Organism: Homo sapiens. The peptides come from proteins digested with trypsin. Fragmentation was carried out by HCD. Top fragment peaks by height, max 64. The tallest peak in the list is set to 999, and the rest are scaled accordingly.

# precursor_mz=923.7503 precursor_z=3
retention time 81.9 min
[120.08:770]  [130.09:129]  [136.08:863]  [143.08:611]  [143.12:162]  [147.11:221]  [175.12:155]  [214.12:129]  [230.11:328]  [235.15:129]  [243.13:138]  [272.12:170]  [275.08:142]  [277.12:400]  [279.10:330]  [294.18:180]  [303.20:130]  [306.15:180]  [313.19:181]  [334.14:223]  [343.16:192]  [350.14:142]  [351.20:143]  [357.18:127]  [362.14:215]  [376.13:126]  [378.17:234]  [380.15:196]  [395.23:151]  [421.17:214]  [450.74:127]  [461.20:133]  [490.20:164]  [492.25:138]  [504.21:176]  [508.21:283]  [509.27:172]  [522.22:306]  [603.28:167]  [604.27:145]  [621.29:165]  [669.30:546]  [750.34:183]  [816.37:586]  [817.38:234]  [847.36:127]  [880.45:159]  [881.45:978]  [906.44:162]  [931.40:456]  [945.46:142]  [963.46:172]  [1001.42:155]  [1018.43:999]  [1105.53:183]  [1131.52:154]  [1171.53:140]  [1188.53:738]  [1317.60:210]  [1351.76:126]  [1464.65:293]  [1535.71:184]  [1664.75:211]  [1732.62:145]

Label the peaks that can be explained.
y1 +K at 147.11, y2 +F at 294.18, y3 +T at 395.23, y4 +N at 509.27, y5 +C[Carbamidomethyl] at 669.30, y6 +F at 816.37, y7 +D at 931.40, y8 +S at 1018.43, y9 +L at 1131.52, y10 +G at 1188.53, y11 +E at 1317.60, y12 +F at 1464.65, y13 +A at 1535.71, b1 +[Carbamyl]-V at 143.08, b2 +Y at 306.15, b3 +D at 421.17, b4 +T at 522.22, b9 at 1105.53, y1-NH3 at 130.09, y4-NH3 at 492.25, b4-H2O at 504.21, int NV at 214.12, int TQ at 230.11, int LE at 243.13, int C[Carbamidomethyl]N at 275.08, int FE at 277.12, int YD at 279.10, int FEG at 334.14, int ENV at 343.16, int SDF at 350.14, int LEN at 357.18, int YDT-H2O at 362.14, int C[Carbamidomethyl]NT at 376.13, int YDT at 380.15, int YDTQ at 508.21, Imm-F at 120.08, Imm-Y at 136.08

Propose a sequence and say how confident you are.
[Carbamyl]-VYDTQLENVEAFEGLSDFC[Carbamidomethyl]NTFK
Assignment confidence: 99%
Other candidates: none in contention

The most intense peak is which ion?
m/z: 1018.43 | Ion: y8 | Description: the last 8 residues (SDFCNTFK), charge 1+

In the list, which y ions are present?
y1, y2, y3, y4, y5, y6, y7, y8, y9, y10, y11, y12 and y13.

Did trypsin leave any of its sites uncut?
No.

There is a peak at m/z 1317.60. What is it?
The ion y11 gives the peak at m/z 1317.60; it corresponds to the last 11 residues (EGLSDFCNTFK), charge 1+.